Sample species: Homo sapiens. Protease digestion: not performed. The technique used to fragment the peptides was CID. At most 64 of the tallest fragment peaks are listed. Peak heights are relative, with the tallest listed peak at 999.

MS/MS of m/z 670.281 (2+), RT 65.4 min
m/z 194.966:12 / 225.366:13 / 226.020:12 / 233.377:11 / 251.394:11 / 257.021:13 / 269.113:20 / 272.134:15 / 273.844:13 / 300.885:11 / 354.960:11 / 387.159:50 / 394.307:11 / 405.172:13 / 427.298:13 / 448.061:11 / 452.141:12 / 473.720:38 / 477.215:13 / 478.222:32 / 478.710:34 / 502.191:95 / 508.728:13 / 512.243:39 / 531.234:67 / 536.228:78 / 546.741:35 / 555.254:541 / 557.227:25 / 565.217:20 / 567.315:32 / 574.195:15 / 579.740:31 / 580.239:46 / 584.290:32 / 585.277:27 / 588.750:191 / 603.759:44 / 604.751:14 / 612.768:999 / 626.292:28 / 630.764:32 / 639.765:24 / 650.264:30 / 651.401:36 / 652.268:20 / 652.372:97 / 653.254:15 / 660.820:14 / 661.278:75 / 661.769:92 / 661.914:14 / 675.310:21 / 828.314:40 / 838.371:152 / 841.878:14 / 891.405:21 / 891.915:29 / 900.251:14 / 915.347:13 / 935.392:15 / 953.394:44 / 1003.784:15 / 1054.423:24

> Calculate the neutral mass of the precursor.
Evaluating 2 × (m/z − 1.00728) gives 1338.547 Da.

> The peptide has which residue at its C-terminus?
It is tyrosine (Y).

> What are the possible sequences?
DDRDYYSRSY (99%)

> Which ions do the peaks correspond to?
269.11 y2; 512.24 y4; 675.31 y5; 838.37 y6; 953.39 y7; 555.25 y8++; 612.77 y9++; 387.16 b3; 502.19 b4; 828.31 b6; 915.35 b7; 536.23 b8++; 579.74 b9++; 935.39 y7-H2O; 546.74 y8-NH3++; 603.76 y9-H2O++; 1054.42 b8-NH3; 661.28 p-H2O++; 661.77 p-NH3++; 272.13 int(DR)

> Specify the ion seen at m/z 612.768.
Ion: y9++. m/z: 612.768. Corresponds to the last 9 residues (DRDYYSRSY), charge 2+.

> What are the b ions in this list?
b3, b4, b6, b7, b8 and b9.

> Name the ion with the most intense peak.
Ion y9++ is the peak at m/z 612.768: the last 9 residues (DRDYYSRSY), charge 2+.